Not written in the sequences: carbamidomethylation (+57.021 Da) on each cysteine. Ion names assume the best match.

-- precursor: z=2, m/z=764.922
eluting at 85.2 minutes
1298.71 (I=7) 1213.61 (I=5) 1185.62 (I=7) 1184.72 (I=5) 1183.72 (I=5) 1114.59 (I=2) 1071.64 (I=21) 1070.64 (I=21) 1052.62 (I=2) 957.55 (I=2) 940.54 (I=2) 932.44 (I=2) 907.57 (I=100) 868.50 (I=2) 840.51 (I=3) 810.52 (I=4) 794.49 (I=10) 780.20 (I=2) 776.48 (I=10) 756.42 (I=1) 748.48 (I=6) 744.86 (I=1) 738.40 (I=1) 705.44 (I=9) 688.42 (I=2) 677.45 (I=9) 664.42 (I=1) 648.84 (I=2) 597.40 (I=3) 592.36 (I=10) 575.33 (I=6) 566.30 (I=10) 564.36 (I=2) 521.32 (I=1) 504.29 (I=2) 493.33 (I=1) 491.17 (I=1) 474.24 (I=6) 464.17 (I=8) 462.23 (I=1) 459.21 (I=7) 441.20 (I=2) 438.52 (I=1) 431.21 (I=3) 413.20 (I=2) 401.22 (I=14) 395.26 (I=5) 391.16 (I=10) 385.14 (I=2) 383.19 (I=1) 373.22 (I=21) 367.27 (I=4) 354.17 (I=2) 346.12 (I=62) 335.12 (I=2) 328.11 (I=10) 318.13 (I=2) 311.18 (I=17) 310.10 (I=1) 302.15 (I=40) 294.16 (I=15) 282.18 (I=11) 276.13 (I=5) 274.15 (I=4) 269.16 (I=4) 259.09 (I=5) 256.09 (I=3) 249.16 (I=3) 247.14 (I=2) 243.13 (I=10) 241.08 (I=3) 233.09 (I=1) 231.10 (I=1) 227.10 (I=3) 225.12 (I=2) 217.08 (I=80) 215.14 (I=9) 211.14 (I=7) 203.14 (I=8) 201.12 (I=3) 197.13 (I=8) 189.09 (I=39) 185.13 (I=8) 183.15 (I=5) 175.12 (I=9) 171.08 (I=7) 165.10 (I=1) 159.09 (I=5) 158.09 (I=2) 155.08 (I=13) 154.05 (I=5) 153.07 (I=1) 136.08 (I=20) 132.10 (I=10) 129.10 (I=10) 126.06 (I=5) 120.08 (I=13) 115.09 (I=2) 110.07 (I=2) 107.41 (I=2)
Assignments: 132.10 is y1 +L | 203.14 is y2 +A | 597.40 is y6 | 810.52 is y8 +GR | 907.57 is y9 +P | 1070.64 is y10 +Y | 1183.72 is y11 +L | 592.36 is y11++ | 217.08 is b2 +SE | 346.12 is b3 +E | 459.21 is b4 +L | 932.44 is b8 | 1213.61 is b11 +PLA | 185.13 is y2-H2O | 328.11 is b3-H2O | 441.20 is b4-H2O | 189.09 is a2 | 318.13 is a3 | 431.21 is a4 | 1185.62 is a11 | 155.08 is internal-PG | 183.15 is internal-PL-CO | 211.14 is internal-PL | 215.14 is internal-EL-CO | 225.12 is internal-EL-H2O | 231.10 is internal-EE-CO | 241.08 is internal-EE-H2O | 243.13 is internal-EL | 259.09 is internal-EE | 282.18 is internal-PLA | 311.18 is internal-PGR | 395.26 is internal-PLAI | 474.24 is internal-YPGR | 521.32 is internal-PGRPL | 136.08 is Y immonium | 1071.64 is y10 13C | 1184.72 is y11 13C
Putative IDs: {"SEELYPGRPLAIAL": "99%"}
Modifications: none
Monoisotopic mass: 1527.8297 Da
Share of listed intensity explained: 62%
Bond coverage: 9 of 13
From protein: Pyruvate kinase 1 (CDC19, P00549)
Protein's organism: Saccharomyces cerevisiae
Termini: one end was not made by the enzyme

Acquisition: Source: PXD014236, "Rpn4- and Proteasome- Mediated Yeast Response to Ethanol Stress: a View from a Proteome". Source species: Saccharomyces cerevisiae. Conditions of this sample: medium: YPD. For digestion, trypsin was used. Instrument | Q Exactive HF.